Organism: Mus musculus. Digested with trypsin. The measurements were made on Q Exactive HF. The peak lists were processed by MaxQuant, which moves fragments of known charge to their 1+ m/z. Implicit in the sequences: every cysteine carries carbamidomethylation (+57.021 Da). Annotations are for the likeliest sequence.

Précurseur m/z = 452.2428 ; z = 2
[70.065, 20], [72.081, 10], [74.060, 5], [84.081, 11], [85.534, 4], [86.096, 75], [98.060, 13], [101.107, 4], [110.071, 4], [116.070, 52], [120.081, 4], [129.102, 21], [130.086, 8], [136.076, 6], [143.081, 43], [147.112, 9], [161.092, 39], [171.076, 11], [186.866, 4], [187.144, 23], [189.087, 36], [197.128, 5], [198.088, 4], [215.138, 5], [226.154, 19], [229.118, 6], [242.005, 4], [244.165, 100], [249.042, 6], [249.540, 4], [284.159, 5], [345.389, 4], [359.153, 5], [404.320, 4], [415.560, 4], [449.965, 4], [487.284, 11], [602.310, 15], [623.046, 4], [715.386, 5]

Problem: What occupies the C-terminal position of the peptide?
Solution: Lysine (K)

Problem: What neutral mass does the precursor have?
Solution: 902.471 Da, from (m/z − 1.00728) × 2.

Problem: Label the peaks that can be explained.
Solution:
- 147.112: y1
- 244.165: y2
- 487.284: y5
- 602.310: y6
- 715.386: y7
- 189.087: b2
- 129.102: y1-H2O
- 130.086: y1-NH3
- 226.154: y2-H2O
- 171.076: b2-H2O
- 284.159: b3-H2O
- 161.092: a2
- 187.144: int TL-CO
- 197.128: int VP
- 215.138: int TL
- 229.118: int LD
- 359.153: int DSGV
- 70.065: immonium P
- 72.081: immonium V
- 74.060: immonium T
- 84.081: immonium K-NH3
- 86.096: immonium L/I
- 101.107: immonium K

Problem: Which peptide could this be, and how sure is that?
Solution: STLDSGVPK, secure

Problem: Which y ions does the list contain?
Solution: y1, y2, y5, y6 and y7.